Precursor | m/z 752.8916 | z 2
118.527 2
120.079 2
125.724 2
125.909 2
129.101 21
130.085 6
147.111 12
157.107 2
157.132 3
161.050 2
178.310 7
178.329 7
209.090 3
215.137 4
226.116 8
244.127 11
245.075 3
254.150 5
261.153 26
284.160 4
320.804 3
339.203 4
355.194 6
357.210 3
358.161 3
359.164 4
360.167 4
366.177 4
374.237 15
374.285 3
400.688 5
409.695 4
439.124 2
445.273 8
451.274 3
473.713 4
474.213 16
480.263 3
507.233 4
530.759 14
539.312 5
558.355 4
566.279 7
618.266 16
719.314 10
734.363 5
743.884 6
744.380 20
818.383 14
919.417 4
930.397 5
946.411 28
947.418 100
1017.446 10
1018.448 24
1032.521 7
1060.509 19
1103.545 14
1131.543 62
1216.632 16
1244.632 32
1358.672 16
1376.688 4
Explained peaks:
y1 147.111
y2 261.153
y3 374.237
y4 445.273
y5 558.355
b5 618.266
b6 719.314
b6^2 360.167
b7 818.383
b7^2 409.695
b8 947.418
b8^2 474.213
b9 1060.509
b9^2 530.759
b10 1131.543
b10^2 566.279
b11 1244.632
b12 1358.672
y1-18 129.101
y1-17 130.085
y2-17 244.127
y3-17 357.210
b7-18^2 400.688
b8-17 930.397
a10 1103.545
a11 1216.632
precursor-18^2 743.884
precursor-17^2 744.380
Plausible peptides: {"RQMSDTVELALNK": "99%"}
PTMs: none
Chemical formula: C62H109N19O22S
Theoretical neutral mass: 1503.7715 Da
Precursor error: -1.9 ppm
Share of listed intensity explained: 73%
Bonds covered: 8 of 12
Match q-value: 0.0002
Protein: FGENESH: predicted gene_16.117 protein (SEY1, A0A0K3CRV0)
Location: 534-546
Taxon: Rhodotorula toruloides

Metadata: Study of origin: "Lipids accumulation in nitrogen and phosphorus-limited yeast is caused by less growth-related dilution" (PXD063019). The study covers Yarrowia lipolytica and Rhodotorula toruloides. Sample conditions: strain: IFO0880; material: cells; method: label-free data-dependent acquisition, Orbitrap Fusion Lumos. Proteins were subjected to digestion with trypsin. These are HCD spectra.